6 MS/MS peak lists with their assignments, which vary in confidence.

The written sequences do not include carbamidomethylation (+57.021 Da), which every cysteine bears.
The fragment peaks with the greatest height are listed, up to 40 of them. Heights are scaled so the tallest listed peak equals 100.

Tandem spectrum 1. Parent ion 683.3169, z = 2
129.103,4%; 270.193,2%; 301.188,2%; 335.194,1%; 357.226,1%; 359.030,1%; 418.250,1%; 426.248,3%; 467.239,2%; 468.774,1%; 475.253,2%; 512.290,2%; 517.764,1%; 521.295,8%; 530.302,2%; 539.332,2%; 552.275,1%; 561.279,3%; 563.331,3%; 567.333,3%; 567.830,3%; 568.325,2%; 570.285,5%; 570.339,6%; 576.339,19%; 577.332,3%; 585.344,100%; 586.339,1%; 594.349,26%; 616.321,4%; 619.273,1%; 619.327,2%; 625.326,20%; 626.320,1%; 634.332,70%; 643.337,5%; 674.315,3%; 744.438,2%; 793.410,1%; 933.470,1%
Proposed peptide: RLSS(ph)LRAS(ph)TSK (good)
Modifications: phosphorylation on S4 and phosphorylation on S8; Mass error: -1.6 ppm; Matched intensity: 31%
Fragment ions:
| m/z | ion |
|---|---|
| 129.103 | y1-H2O |
| 270.193 | b2 |
| 335.194 | y3 |
| 357.226 | b3 |
| 426.248 | b4-H3PO4 |
| 467.239 | b8-H3PO4++ |
| 475.253 | y5-H3PO4 |
| 517.764 | b9-H3PO4++ |
| 539.332 | b5-H3PO4 |
| 561.279 | b10-H3PO4++ |
| 619.273 | b5-H2O |
| 634.332 | parent-H3PO4++ |
| 674.315 | parent-H2O++ |
| 744.438 | y7-H3PO4 |
| 793.410 | b6 |
| 933.470 | b8-H3PO4 |

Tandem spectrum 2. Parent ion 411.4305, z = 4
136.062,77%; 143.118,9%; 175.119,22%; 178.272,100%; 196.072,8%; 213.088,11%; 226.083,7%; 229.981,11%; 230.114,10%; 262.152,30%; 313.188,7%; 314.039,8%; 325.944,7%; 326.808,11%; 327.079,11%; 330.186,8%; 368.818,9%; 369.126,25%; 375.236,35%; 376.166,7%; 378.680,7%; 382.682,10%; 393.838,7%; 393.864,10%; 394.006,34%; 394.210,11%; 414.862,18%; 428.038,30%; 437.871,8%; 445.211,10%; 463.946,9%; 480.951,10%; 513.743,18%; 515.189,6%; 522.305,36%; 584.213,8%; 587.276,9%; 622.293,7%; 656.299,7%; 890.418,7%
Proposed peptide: KS(ph)SSFHDDHFLSR (tentative) or KSS(ph)SFHDDHFLSR (speculative) or KSSS(ph)FHDDHFLSR (speculative)
The doubt is over which residue is modified.
Fragment ions, taking the likeliest candidate:
| m/z | ion |
|---|---|
| 175.119 | y1 |
| 262.152 | y2 |
| 330.186 | y5++ |
| 375.236 | y3 |
| 445.211 | y7++ |
| 513.743 | y8++ |
| 515.189 | int FHDD |
| 522.305 | y4 |
| 587.276 | y9++ |

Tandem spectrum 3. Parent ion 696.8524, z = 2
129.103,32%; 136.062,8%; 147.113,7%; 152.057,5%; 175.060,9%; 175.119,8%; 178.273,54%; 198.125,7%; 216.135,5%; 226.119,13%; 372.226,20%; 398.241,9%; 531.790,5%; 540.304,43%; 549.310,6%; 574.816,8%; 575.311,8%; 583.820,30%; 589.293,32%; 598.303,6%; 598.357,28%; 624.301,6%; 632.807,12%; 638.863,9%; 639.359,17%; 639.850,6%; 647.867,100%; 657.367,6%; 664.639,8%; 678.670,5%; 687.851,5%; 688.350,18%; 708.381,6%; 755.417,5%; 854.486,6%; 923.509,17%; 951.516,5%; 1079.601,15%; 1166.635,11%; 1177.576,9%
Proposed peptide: KSPQVTRGS(ph)PQK (fair) or KSPQVT(ph)RGSPQK (speculative)
The doubt is over which residue is modified.
Fragment ions, taking the likeliest candidate:
| m/z | ion |
|---|---|
| 129.103 | y1-H2O |
| 147.113 | y1 |
| 198.125 | b2-H2O |
| 216.135 | b2 |
| 226.119 | int PQ |
| 372.226 | y3 |
| 574.816 | b11-H3PO4++ |
| 575.311 | b11-H3PO4++ isotope |
| 583.820 | y11-H3PO4++ |
| 589.293 | y10++ |
| 624.301 | y11-NH3++ |
| 632.807 | y11++ |
| 639.359 | int PQVTRG |
| 647.867 | parent-H3PO4++ |
| 687.851 | parent-H2O++ |
| 755.417 | y7-H3PO4 |
| 854.486 | b8 |
| 923.509 | b9-H3PO4 |
| 1079.601 | y10-H3PO4 |
| 1166.635 | y11-H3PO4 |
| 1177.576 | y10 |

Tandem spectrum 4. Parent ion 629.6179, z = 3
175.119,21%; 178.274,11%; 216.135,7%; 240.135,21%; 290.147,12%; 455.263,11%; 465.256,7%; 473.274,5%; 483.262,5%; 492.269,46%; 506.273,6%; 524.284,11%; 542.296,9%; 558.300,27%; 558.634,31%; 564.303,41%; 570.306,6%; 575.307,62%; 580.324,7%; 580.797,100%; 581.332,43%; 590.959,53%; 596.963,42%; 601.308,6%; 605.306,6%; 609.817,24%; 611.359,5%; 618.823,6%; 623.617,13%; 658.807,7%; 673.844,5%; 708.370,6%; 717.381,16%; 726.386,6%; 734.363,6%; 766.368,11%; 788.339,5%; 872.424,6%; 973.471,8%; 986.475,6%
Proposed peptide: none found

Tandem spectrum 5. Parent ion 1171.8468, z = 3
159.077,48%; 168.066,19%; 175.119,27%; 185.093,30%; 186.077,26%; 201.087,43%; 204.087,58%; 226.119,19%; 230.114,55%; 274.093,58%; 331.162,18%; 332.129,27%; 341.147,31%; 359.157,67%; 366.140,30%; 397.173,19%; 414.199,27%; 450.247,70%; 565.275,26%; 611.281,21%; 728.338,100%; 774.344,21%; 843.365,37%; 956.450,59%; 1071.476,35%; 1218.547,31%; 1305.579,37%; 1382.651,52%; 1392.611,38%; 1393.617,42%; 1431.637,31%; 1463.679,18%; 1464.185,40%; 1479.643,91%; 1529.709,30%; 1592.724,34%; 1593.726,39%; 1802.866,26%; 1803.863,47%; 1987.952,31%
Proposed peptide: SAAEMYGSVTEHPSPS(ph)PLLSSSFDLDYDFQR (tentative) or SAAEMYGSVTEHPS(ph)PSPLLSSSFDLDYDFQR (tentative) or SAAEMYGS(ph)VTEHPSPSPLLSSSFDLDYDFQR (speculative) or SAAEMYGSVT(ph)EHPSPSPLLSSSFDLDYDFQR (speculative)
The doubt is over which residue is modified.
Fragment ions, taking the likeliest candidate:
| m/z | ion |
|---|---|
| 159.077 | b2 |
| 175.119 | y1 |
| 185.093 | int PS |
| 201.087 | int AE |
| 230.114 | b3 |
| 331.162 | a4 |
| 332.129 | int AEM |
| 341.147 | b4-H2O |
| 359.157 | b4 |
| 450.247 | y3 |
| 565.275 | y4 |
| 728.338 | y5 |
| 843.365 | y6 |
| 956.450 | y7 |
| 1071.476 | y8 |
| 1218.547 | y9 |
| 1305.579 | y10 |
| 1392.611 | y11 |
| 1393.617 | y11 isotope |
| 1463.679 | y26-H3PO4++ |
| 1464.185 | y26-H3PO4++ isotope |
| 1479.643 | y12 |
| 1592.724 | y13 |
| 1593.726 | y28-H3PO4++ |
| 1802.866 | y15 |
| 1803.863 | y15 isotope |

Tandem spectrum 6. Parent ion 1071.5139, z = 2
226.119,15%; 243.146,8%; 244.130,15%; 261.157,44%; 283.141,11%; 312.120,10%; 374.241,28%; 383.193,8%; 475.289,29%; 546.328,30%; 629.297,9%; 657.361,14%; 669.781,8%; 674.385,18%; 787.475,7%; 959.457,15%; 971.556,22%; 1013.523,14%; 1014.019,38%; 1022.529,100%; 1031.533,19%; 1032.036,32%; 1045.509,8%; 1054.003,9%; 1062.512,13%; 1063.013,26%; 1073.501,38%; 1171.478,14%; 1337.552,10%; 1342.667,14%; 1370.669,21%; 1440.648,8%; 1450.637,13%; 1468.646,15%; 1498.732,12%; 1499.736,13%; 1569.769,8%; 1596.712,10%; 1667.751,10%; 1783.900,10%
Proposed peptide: unassigned

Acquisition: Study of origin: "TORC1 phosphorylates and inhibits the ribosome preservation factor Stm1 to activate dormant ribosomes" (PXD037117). Species listed for the study: Saccharomyces cerevisiae and Homo sapiens. Cells lysed in guanidine HCl, reduced, alkylated with chloroacetamide, trypsin digested, C18 desalted, Fe(III)-IMAC phosphopeptide enrichment; EASY-nLC 1200 C18 nanoLC, Orbitrap Fusion Lumos DDA with HCD and Orbitrap MS2. Acquisition instrument: Orbitrap Fusion Lumos.